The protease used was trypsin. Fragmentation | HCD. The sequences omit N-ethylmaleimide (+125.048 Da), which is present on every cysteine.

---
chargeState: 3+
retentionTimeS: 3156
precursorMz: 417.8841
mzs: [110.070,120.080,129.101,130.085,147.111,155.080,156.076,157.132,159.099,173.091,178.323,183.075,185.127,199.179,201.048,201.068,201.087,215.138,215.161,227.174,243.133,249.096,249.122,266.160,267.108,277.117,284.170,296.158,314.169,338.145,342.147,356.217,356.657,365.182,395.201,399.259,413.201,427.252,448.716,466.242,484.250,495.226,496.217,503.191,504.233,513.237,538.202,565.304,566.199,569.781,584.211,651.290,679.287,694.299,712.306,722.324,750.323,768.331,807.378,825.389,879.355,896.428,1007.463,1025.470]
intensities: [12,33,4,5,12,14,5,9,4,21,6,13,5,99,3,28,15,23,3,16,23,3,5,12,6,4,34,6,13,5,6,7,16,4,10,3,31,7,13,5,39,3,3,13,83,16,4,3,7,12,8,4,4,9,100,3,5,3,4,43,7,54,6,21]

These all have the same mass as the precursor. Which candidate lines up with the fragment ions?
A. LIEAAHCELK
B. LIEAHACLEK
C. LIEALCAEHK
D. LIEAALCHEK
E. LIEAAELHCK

Selected: C, LIEALCAEHK. Counting the matched b and y ions gives 11 for A, 11 for B, 15 for C, 11 for D and 11 for E.

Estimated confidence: 99%
Fragment annotation: 147.111 = y1+, 284.170 = y2+, 484.250 = y4+, 712.306 = y5+, 356.657 = y5++, 825.389 = y6+, 413.201 = y6++, 896.428 = y7+, 448.716 = y7++, 1025.470 = y8+, 513.237 = y8++, 569.781 = y9++, 227.174 = b2+, 356.217 = b3+, 427.252 = b4+, 129.101 = y1-H2O+, 130.085 = y1-NH3+, 266.160 = y2-H2O+, 395.201 = y3-H2O+, 466.242 = y4-H2O+, 694.299 = y5-H2O+, 807.378 = y6-H2O+, 1007.463 = y8-H2O+, 504.233 = y8-H2O++, 199.179 = a2+, 399.259 = a4+, 157.132 = internal-AL-CO, 173.091 = internal-EA-CO, 183.075 = internal-EA-H2O, 185.127 = internal-AL, 201.087 = internal-EA, 215.138 = internal-IE-CO, 243.133 = internal-IE, 249.096 = internal-EH-H2O, 267.108 = internal-EH, 296.158 = internal-IEA-H2O, 314.169 = internal-IEA, 338.145 = internal-AEH, 342.147 = internal-LC, 566.199 = internal-CAEH, 110.070 = immonium H